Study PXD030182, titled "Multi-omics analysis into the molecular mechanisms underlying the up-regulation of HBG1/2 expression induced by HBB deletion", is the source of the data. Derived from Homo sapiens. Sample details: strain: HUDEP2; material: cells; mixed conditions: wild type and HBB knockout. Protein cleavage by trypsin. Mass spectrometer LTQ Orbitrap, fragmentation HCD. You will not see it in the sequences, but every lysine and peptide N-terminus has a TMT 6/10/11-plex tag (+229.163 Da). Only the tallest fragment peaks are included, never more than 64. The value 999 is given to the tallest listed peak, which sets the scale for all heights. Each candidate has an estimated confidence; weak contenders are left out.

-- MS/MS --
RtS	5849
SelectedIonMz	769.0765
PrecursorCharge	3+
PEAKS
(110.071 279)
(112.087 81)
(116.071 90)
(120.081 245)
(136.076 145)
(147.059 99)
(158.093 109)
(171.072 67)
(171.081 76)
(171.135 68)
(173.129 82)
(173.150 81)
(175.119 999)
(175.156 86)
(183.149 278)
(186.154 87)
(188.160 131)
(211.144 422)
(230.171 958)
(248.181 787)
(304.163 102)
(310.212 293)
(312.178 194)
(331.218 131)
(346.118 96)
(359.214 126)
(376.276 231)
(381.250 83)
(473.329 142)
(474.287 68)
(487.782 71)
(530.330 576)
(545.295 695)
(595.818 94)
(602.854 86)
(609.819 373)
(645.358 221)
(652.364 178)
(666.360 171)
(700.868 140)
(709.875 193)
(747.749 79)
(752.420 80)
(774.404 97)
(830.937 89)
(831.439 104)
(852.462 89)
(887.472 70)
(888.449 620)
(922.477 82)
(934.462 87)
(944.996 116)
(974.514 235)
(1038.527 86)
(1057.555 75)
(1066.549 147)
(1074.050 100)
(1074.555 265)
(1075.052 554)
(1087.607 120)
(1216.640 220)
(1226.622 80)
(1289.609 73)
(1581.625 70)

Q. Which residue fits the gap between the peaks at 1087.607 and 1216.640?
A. A difference of 129.033 is observed; it matches glutamate (E), residue mass 129.043.

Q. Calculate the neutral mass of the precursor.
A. In daltons, 2304.208, from (m/z − 1.00728) × 3.

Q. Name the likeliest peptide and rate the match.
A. EEKEDEISLEDLIER (99%)

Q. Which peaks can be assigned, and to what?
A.
112.087: immonium R-17
158.093: y1-17
175.119: y1
230.171: tag ion
304.163: y2
331.218: a1
359.214: b1
487.782: b4^2
530.330: y4
545.295: b5^2
609.819: b6^2
645.358: y5
666.360: b7^2
700.868: b8-18^2
709.875: b8^2
774.404: y6
830.937: b10^2
831.439: b10^2 13C
888.449: b11^2
944.996: b12^2
974.514: y8
1057.555: b14-17^2
1087.607: y9
1216.640: y10

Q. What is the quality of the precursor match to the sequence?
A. Compared with the calculated m/z (769.0774), the error amounts to -1.1 ppm.

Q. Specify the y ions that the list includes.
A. y1, y2, y4, y5, y6, y8, y9 and y10.

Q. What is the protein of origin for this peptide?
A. Zinc finger CCCH domain-containing protein 15 (ZC3H15, Q8WU90), residues 224 to 238.

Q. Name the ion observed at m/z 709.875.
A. m/z: 709.875 | Ion: b8^2 | Description: the first 8 residues (EEKEDEIS), charge 2+